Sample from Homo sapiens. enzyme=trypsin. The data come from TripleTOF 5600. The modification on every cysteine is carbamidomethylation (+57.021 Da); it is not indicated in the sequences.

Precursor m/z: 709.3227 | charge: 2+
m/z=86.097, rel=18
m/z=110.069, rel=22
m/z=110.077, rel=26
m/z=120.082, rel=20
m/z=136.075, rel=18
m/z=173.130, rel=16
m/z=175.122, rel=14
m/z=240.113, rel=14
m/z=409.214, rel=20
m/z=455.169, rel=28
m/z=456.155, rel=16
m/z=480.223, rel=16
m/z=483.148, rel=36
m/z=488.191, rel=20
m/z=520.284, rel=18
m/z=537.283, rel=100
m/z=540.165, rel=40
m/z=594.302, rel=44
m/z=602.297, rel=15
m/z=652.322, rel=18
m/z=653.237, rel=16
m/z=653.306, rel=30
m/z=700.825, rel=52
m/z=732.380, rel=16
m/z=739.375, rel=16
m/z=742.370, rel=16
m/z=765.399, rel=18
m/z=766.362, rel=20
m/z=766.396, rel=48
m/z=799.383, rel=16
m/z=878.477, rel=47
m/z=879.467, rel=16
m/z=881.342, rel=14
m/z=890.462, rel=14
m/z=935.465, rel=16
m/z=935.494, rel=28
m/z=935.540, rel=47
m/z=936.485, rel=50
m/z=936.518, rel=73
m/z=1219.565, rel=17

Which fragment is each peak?
175.122,y1 +R
409.214,y3 +FS
537.283,y4 +Q
765.399,y6 +LD
878.477,y7 +I
935.494,y8 +G
594.302,y10^2 +DH
483.148,b4
540.165,b5 +G
86.097,L/I immonium
110.069,H immonium
120.082,F immonium

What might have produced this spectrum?
1. DDDHGILDQFSR (99%)

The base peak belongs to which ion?
m/z 537.283 represents y4, namely the last 4 residues (QFSR), charge 1+.

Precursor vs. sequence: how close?
m/z (calc) = 709.3208; error = +2.7 ppm.

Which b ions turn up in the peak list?
b4 and b5.

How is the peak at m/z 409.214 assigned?
That peak, m/z 409.214, is y3: the last 3 residues (FSR), charge 1+.